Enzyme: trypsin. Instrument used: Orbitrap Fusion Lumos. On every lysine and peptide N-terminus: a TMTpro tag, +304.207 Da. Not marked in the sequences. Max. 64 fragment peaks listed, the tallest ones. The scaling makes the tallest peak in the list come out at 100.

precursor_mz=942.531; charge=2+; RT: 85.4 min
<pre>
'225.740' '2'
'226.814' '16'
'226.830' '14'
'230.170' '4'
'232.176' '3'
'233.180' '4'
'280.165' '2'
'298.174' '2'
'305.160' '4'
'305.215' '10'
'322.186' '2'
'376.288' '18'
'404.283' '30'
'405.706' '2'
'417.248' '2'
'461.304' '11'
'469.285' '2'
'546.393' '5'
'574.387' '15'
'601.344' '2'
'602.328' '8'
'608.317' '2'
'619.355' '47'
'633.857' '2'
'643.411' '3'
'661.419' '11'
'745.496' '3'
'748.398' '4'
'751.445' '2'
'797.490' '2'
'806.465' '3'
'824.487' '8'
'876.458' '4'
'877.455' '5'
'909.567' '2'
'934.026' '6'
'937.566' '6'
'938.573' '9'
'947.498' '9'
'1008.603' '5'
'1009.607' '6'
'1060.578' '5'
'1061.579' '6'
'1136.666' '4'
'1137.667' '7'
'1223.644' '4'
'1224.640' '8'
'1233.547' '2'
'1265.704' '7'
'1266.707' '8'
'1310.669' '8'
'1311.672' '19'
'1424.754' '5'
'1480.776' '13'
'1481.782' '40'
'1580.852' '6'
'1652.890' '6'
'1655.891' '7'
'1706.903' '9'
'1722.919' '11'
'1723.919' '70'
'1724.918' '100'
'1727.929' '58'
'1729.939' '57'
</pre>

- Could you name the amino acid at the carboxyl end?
  Arginine [R].

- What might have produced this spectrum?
  VGLSYLAQEPSIFR [99%]

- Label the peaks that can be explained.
  322.186 y2+, 619.355 y5+, 748.398 y6+, 876.458 y7+, 947.498 y8+, 1060.578 y9+, 1223.644 y10+, 1310.669 y11+, 1480.776 y13+, 404.283 b1+, 461.304 b2+, 574.387 b3+, 661.419 b4+, 824.487 b5+, 937.566 b6+, 1008.603 b7+, 1136.666 b8+, 1265.704 b9+, 305.160 y2-NH3+, 601.344 y5-H2O+, 602.328 y5-NH3+, 643.411 b4-H2O+, 806.465 b5-H2O+, 376.288 a1+, 546.393 a3+, 909.567 a6+, 280.165 int(PSI-H2O), 298.174 int(PSI), 305.215 tag ion, 1009.607 b7+ 13C, 1061.579 y9+ 13C, 1266.707 b9+ 13C

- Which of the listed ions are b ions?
  b1, b2, b3, b4, b5, b6, b7, b8 and b9.

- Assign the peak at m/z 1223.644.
  The signal at m/z 1223.644 is annotated y10+: the last 10 residues (YLAQEPSIFR), charge 1+.

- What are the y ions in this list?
  y2, y5, y6, y7, y8, y9, y10, y11 and y13.